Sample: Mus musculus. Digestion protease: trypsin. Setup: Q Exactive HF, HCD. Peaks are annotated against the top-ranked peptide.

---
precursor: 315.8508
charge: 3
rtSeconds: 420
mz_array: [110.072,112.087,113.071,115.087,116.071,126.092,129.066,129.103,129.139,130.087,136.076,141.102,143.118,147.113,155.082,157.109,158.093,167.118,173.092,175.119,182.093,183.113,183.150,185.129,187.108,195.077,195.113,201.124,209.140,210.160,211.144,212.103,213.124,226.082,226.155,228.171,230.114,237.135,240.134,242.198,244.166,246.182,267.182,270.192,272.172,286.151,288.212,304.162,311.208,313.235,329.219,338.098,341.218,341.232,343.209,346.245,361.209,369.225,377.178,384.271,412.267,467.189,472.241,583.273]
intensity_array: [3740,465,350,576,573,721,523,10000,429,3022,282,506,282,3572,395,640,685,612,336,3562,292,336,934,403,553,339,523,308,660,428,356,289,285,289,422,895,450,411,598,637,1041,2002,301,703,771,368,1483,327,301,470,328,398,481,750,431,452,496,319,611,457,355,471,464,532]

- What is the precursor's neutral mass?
  944.531 Da, found by subtracting 1.00728 from the m/z and multiplying the difference by 3.

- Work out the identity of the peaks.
  y1-H2O	129.10
y1	147.11
y1-NH3	130.09
y2	246.18
b2	228.17
y3	361.21
y4-NH3	472.24
b2-H2O	210.16
b2-NH3	211.14
b3	329.22
b3-H2O	311.21

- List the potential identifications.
  KVTQQDVK [0.99]

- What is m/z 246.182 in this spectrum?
  The peak at m/z 246.182 is assigned to y2, which represents the last 2 residues (VK), charge 1+.

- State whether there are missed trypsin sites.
  1, on the C-terminal side of K1.

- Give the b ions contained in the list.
  b2 and b3.

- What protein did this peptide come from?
  Radixin (Rdx, P26043), residues 64 to 71.